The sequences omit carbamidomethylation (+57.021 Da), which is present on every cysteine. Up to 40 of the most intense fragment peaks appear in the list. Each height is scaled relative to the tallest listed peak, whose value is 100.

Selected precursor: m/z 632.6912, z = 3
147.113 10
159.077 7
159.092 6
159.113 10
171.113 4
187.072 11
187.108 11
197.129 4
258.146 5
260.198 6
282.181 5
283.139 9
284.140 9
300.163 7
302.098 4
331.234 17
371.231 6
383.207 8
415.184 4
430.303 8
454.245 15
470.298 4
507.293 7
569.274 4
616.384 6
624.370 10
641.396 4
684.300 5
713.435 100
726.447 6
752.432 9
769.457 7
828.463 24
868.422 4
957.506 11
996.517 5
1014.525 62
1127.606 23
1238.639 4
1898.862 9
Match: unidentified
Observed mass: 1895.052 Da

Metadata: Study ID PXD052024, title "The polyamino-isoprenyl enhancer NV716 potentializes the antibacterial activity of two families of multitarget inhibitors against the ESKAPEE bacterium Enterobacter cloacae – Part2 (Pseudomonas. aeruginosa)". Source organism: Pseudomonas aeruginosa BWHPSA046. Sample conditions: strain: PAO1; material: total cell lysate; extract: streptavidin enrichment of desthiobiotin-clicked proteins. Protein digestion was performed with trypsin. Acquisition was done on Q Exactive Plus. These are deconvoluted peaks, so an ion of higher charge, the precursor included, can appear at its 1+ m/z.